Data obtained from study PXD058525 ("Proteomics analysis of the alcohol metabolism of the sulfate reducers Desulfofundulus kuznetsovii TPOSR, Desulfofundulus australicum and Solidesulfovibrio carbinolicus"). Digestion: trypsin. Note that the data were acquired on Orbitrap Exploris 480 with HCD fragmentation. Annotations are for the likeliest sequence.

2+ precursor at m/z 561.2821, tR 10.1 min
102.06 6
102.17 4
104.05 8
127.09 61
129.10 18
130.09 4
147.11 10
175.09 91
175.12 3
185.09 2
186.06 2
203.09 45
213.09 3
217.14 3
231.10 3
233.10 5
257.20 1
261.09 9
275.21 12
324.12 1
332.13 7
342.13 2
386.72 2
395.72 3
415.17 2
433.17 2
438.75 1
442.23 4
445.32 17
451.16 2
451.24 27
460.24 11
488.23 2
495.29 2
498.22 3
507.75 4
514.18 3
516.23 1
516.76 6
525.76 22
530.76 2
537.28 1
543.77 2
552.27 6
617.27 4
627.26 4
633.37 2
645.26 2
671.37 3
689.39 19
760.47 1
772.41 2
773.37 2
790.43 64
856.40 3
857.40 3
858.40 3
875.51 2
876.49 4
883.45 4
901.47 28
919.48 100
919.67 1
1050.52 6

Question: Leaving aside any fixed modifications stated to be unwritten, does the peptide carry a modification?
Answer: No modifications to list.

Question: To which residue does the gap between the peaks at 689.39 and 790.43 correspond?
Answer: Spacing 101.04 -> threonine (T), residue mass 101.05.

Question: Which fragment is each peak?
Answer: 102.06: imm E | 104.05: imm M | 129.10: y1-H2O | 130.09: y1-NH3 | 147.11: y1 | 175.09: a2 | 203.09: b2 | 213.09: internal ET-H2O | 231.10: internal ET | 233.10: internal ME-CO | 257.20: y2-H2O | 261.09: internal ME | 275.21: y2 | 332.13: b3 | 386.72: y7-H2O++ | 395.72: y7++ | 445.32: y4 | 451.24: y8-H2O++ | 460.24: y8++ | 488.23: b9++ | 516.76: y9-H2O++ | 525.76: y9++ | 552.27: parent-H2O++ | 671.37: y6-H2O | 689.39: y6 | 790.43: y7 | 901.47: y8-H2O | 919.48: y8 | 1050.52: y9

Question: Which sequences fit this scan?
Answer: AMETEDGLKK
P(correct): 99%

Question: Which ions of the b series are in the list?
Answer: b2, b3 and b9.

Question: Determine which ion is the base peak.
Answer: The peak at m/z 919.48 is the ion y8, which here means the last 8 residues (ETEDGLKK), charge 1+.

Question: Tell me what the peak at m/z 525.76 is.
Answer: The m/z 525.76 peak is y9++, meaning the last 9 residues (METEDGLKK), charge 2+.